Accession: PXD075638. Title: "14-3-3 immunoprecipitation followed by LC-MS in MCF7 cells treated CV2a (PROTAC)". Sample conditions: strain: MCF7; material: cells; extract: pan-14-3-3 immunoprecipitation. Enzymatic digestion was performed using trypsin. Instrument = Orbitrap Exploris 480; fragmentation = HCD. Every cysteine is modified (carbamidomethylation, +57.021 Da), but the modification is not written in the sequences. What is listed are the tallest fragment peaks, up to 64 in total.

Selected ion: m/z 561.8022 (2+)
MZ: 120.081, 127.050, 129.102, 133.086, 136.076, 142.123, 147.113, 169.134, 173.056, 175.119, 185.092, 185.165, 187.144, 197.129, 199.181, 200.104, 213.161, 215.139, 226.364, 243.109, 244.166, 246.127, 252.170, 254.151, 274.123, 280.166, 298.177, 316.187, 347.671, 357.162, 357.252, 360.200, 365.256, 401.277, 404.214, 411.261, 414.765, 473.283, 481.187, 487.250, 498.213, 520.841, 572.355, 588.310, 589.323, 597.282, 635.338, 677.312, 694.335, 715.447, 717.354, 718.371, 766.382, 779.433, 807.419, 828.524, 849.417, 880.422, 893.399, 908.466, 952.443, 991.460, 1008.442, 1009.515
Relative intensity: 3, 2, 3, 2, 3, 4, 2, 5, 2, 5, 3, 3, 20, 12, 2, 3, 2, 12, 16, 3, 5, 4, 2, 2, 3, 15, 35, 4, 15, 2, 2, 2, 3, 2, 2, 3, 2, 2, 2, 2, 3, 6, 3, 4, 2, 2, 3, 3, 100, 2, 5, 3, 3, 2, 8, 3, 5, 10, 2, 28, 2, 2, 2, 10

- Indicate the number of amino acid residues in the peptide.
  Number of residues: 9.

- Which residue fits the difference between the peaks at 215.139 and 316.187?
  It works out to 101.048, which fits threonine (T) (residue mass 101.048).

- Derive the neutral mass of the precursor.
  The value is 1121.590 Da, the product of (m/z − 1.00728) and 2.

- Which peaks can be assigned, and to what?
  136.076,Imm-Y
175.119,y1
187.144,a2
197.129,b2-H2O
215.139,b2
298.177,b3-H2O
316.187,b3
347.671,y5 2+
357.162,int. PVC
404.214,y6 2+
411.261,b4-H2O
481.187,y3-NH3
498.213,y3
597.282,y4
677.312,y5-NH3
694.335,y5
807.419,y6
908.466,y7
1009.515,y8

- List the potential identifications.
  ITTIPVCYR, firm, 99%
Probable second peptide in the scan: GDADMYDLPK, charge 2, m/z 562.75; its peaks: y1 147.113, b2 173.056, y2 244.166, y3 357.252, y5 635.338, y6 766.382, y8 952.443